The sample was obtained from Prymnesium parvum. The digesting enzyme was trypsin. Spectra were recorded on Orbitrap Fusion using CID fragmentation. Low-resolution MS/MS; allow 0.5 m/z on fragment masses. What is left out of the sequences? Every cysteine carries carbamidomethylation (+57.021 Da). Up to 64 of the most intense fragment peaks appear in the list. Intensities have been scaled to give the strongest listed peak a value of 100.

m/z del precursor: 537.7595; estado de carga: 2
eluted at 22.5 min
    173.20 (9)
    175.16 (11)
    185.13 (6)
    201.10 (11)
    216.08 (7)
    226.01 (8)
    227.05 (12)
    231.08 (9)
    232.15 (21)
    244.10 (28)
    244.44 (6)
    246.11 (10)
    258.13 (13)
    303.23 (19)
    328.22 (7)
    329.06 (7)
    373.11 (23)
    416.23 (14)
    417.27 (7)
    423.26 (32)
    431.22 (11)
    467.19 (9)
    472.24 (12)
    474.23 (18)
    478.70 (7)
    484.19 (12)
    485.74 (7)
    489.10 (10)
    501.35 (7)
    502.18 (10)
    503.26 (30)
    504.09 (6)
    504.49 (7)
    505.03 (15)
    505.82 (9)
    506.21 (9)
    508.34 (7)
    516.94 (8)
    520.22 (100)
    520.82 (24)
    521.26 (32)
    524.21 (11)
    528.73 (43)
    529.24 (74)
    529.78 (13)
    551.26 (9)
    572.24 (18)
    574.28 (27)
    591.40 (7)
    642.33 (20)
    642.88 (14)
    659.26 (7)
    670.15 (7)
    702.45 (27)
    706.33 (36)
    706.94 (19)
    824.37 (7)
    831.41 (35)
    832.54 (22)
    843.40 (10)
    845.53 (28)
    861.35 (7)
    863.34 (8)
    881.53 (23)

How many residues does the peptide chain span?
A total of 10 residues.

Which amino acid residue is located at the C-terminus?
R, that is, arginine.

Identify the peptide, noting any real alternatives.
NEEQASLAGR [very high]

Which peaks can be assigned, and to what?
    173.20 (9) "unassigned"
    175.16 (11) "y1"
    185.13 (6) "unassigned"
    201.10 (11) "unassigned"
    216.08 (7) "a2"
    226.01 (8) "b2-H2O"
    227.05 (12) "b2-NH3"
    231.08 (9) "unassigned"
    232.15 (21) "y2"
    244.10 (28) "b2"
    244.44 (6) "unassigned"
    246.11 (10) "unassigned"
    258.13 (13) "unassigned"
    303.23 (19) "y3"
    328.22 (7) "unassigned"
    329.06 (7) "unassigned"
    373.11 (23) "b3"
    416.23 (14) "y4"
    417.27 (7) "unassigned"
    423.26 (32) "unassigned"
    431.22 (11) "unassigned"
    467.19 (9) "unassigned"
    472.24 (12) "unassigned"
    474.23 (18) "unassigned"
    478.70 (7) "unassigned"
    484.19 (12) "b4-NH3"
    485.74 (7) "unassigned"
    489.10 (10) "unassigned"
    501.35 (7) "unassigned"
    502.18 (10) "unassigned"
    503.26 (30) "y5"
    504.09 (6) "y5 isotope"
    504.49 (7) "unassigned"
    505.03 (15) "unassigned"
    505.82 (9) "unassigned"
    506.21 (9) "unassigned"
    508.34 (7) "unassigned"
    516.94 (8) "unassigned"
    520.22 (100) "unassigned"
    520.82 (24) "unassigned"
    521.26 (32) "unassigned"
    524.21 (11) "unassigned"
    528.73 (43) "unassigned"
    529.24 (74) "prec-H2O++"
    529.78 (13) "unassigned"
    551.26 (9) "unassigned"
    572.24 (18) "b5"
    574.28 (27) "y6"
    591.40 (7) "unassigned"
    642.33 (20) "unassigned"
    642.88 (14) "unassigned"
    659.26 (7) "b6"
    670.15 (7) "unassigned"
    702.45 (27) "y7"
    706.33 (36) "unassigned"
    706.94 (19) "unassigned"
    824.37 (7) "unassigned"
    831.41 (35) "y8"
    832.54 (22) "y8 isotope"
    843.40 (10) "b8"
    845.53 (28) "unassigned"
    861.35 (7) "unassigned"
    863.34 (8) "unassigned"
    881.53 (23) "unassigned"

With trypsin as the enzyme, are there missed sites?
It has none.

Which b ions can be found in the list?
b2, b3, b5, b6 and b8.